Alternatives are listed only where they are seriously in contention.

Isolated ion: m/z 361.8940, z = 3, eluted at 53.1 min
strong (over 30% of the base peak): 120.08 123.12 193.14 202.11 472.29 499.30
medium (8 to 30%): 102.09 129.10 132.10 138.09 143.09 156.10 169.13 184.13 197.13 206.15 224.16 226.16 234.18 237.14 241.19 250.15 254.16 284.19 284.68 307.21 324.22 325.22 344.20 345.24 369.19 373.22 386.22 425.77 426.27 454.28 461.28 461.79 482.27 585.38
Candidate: KPVFLPRNL, probability 99%
Share of listed intensity explained: 38%
Cleavages seen: 5 of 8
Precursor neutral mass: 1082.660 Da
What each peak is:
Imm-F: 120.08
y(1): 132.10
b(2): 226.16
y(4)++: 250.15
b(5)-H2O++: 284.19
b(3)-H2O: 307.21
b(3): 325.22
int. PVF: 344.20
b(4)-H2O: 454.28
b(4): 472.29
y(4)-NH3: 482.27
y(4): 499.30
b(5): 585.38

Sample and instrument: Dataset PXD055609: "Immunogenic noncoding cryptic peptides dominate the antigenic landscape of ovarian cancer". The sample was prepared from Homo sapiens. The study asks whether HLA class I presents immunogenic cryptic peptides from noncoding genomic regions in ovarian cancer. HLA-I immunopeptidomics combined with RNA sequencing was applied to five metastatic ovarian tumors, and prioritized cryptic peptides were tested for stimulation of autologous CD8+ T cells. Recorded for this sample: clinical group: metastatic ovarian cancer; extract: HLA class I immunopeptidome. No protease digestion was performed before the peptides were measured. Which instrument and fragmentation? Orbitrap Eclipse and HCD.